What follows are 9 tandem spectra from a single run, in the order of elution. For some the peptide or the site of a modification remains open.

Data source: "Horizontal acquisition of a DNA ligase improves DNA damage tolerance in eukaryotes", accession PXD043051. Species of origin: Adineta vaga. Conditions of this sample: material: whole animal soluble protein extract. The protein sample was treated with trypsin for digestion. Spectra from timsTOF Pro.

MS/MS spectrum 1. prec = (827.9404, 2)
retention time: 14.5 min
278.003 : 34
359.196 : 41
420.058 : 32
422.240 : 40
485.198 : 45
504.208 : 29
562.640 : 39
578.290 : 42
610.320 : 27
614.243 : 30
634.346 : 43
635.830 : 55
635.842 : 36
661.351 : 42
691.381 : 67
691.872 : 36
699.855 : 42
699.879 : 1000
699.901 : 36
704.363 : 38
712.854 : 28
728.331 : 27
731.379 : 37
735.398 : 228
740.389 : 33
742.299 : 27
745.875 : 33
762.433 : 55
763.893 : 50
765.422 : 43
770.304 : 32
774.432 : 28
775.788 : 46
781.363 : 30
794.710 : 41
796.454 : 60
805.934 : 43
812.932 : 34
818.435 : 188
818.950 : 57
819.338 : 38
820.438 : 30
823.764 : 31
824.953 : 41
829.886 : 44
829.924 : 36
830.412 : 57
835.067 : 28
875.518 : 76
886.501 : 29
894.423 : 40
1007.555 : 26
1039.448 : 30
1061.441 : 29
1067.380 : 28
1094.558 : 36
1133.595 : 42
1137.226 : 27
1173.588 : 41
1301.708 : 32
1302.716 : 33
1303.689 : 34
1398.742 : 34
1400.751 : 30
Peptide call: no confident match
Precursor neutral mass: 1653.866 Da

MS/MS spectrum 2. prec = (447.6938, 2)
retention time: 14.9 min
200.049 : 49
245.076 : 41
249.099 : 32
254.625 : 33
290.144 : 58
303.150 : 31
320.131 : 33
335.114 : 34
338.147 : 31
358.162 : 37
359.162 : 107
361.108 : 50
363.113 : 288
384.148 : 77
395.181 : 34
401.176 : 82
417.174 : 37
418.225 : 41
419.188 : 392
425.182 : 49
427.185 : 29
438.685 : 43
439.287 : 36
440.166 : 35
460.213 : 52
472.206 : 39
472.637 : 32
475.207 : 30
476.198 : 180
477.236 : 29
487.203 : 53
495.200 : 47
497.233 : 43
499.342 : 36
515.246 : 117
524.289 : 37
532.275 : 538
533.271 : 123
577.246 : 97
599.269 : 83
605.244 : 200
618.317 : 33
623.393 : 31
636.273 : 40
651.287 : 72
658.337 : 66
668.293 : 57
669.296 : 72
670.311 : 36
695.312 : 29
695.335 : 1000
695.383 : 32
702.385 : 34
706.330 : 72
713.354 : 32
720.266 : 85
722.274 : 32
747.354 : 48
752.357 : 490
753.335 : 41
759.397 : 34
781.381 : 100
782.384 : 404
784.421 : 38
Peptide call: no peptide assigned
Precursor neutral mass: 893.373 Da

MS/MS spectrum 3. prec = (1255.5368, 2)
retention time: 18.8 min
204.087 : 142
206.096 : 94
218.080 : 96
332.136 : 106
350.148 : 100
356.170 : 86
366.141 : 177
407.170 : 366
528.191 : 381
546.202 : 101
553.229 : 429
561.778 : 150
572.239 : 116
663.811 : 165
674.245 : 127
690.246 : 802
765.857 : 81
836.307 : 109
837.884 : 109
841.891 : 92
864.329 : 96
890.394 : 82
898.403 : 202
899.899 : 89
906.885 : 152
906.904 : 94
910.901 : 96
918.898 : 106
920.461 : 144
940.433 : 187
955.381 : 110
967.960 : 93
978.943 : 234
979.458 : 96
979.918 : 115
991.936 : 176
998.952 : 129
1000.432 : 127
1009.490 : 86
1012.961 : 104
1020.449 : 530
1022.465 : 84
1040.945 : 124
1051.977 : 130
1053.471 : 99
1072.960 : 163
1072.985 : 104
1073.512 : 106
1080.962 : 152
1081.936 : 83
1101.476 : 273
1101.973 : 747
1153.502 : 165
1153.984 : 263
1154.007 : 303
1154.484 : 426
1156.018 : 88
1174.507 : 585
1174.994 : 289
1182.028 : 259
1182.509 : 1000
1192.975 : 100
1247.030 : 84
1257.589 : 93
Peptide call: unassigned
Precursor neutral mass: 2509.059 Da

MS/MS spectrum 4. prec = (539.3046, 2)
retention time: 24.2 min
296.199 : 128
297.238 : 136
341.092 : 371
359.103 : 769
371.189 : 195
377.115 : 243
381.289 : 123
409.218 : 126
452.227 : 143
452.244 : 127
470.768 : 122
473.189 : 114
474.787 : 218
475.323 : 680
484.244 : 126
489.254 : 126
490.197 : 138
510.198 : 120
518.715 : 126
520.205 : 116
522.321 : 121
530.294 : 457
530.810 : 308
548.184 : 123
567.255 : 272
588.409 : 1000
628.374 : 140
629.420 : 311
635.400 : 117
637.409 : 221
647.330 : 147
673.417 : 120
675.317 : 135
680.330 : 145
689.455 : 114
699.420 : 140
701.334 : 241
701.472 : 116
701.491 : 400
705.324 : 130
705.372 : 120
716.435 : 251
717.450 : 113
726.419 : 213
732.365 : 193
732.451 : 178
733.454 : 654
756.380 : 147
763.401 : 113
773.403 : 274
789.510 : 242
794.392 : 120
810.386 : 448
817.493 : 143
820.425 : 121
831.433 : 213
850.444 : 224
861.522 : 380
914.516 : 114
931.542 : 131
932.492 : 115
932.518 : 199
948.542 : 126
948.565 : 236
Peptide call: ESC(cam)ILSLKK, 85% / something unlisted, 15%
Bond coverage: 5 of 8; Precursor neutral mass: 1076.595 Da
Peak identities:
| m/z | ion |
|---|---|
| 359.103 | b3-H2O |
| 377.115 | b3 |
| 474.787 | y8++ |
| 475.323 | y4 |
| 490.197 | b4 |
| 530.294 | p-H2O++ |
| 588.409 | y5 |
| 701.491 | y6 |
| 861.522 | y7 |
| 931.542 | y8-NH3 |
| 948.565 | y8 |

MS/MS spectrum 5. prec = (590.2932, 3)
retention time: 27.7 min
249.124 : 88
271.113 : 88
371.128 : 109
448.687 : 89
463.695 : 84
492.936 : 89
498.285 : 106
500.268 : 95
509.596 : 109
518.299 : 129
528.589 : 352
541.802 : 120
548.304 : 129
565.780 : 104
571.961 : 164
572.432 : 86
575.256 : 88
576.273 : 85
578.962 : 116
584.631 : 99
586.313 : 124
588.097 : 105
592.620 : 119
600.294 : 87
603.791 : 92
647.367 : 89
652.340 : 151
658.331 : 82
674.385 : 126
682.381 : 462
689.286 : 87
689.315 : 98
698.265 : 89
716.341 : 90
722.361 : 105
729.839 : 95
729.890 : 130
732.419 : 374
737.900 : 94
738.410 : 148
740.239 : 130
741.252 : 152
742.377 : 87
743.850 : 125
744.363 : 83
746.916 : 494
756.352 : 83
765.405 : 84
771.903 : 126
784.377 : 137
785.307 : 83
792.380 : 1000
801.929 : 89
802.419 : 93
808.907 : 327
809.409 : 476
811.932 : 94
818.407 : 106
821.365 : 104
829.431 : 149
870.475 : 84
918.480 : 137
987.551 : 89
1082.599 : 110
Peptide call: no confident match
Precursor neutral mass: 1767.858 Da

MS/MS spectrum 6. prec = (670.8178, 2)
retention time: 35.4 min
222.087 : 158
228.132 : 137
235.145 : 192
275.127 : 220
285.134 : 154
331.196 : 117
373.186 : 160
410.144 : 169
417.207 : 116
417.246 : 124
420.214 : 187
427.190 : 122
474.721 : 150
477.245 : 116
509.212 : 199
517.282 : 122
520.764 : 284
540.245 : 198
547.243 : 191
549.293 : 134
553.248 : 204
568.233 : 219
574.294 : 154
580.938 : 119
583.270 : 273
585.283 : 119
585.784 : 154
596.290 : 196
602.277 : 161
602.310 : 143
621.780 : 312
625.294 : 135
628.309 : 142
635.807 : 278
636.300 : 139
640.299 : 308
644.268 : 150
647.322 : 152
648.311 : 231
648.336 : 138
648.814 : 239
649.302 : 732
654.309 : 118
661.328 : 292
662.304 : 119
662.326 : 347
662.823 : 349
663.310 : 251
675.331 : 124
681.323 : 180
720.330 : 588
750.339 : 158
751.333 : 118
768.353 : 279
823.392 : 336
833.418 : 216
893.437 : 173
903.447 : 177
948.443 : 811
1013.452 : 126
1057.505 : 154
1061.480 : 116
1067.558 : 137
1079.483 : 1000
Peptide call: not identified
Precursor neutral mass: 1339.621 Da

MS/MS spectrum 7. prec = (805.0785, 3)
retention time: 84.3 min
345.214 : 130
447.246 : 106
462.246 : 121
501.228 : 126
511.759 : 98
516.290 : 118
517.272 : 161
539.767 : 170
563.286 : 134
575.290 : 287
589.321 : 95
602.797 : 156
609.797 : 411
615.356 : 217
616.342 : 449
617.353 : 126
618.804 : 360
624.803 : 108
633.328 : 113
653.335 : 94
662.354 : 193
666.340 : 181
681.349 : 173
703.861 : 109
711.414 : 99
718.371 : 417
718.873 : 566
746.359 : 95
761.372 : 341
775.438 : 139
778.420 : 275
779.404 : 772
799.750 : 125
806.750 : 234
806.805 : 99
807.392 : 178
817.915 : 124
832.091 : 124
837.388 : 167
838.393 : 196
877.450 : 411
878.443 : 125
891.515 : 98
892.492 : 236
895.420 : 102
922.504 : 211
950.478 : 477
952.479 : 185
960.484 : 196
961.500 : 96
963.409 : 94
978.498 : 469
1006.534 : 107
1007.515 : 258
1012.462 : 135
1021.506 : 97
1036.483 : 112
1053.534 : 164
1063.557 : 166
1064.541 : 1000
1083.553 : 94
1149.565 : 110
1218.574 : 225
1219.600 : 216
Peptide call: no confident match
Precursor neutral mass: 2412.214 Da

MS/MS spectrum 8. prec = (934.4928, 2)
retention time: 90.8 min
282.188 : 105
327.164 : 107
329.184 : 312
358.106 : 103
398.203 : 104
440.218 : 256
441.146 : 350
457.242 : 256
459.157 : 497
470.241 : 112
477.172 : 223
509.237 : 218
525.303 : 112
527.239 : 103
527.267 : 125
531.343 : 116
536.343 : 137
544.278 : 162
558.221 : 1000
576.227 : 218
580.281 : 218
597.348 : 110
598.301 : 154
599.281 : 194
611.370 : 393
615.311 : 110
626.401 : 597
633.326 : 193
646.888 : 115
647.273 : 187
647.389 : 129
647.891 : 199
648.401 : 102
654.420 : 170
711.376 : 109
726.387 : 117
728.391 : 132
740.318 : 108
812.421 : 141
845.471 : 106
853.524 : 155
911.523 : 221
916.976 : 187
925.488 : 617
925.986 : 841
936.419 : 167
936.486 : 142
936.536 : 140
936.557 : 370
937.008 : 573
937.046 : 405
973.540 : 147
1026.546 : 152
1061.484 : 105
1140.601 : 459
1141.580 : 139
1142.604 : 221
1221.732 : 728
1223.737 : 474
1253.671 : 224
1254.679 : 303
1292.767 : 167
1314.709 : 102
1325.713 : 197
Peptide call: (ac)-MDSTVAPGTLNIPQIIR, 55% / something unlisted, 45%
Precursor neutral mass: 1866.971 Da
Peak identities:
| m/z | ion |
|---|---|
| 327.164 | APGT internal |
| 329.184 | TLN internal |
| 358.106 | b3-H2O |
| 459.157 | b4-H2O |
| 477.172 | b4 |
| 558.221 | b5-H2O |
| 576.227 | b5 |
| 611.370 | y11++ |
| 626.401 | y5 |
| 646.888 | y12++ |
| 647.273 | b6 |
| 647.389 | y12++ isotope |
| 647.891 | y12++ 2nd isotope |
| 853.524 | y7 |
| 925.488 | p-H2O++ |
| 925.986 | p-NH3++ |
| 1221.732 | y11 |
| 1292.767 | y12 |

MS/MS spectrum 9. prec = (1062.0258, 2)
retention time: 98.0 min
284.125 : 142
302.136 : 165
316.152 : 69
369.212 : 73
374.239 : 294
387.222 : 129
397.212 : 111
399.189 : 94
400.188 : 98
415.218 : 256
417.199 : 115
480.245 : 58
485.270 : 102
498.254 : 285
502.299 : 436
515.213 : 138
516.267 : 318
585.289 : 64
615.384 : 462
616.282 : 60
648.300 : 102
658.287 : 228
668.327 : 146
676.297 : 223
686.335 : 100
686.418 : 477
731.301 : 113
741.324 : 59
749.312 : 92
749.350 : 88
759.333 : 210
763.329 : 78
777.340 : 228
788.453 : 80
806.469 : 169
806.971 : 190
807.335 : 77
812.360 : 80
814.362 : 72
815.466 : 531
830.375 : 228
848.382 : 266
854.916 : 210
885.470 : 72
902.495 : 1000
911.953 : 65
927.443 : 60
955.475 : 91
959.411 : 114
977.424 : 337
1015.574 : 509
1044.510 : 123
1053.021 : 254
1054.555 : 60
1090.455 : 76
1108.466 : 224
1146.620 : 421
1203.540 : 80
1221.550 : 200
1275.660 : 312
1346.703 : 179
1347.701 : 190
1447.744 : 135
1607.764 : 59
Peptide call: no confident match
Precursor neutral mass: 2122.037 Da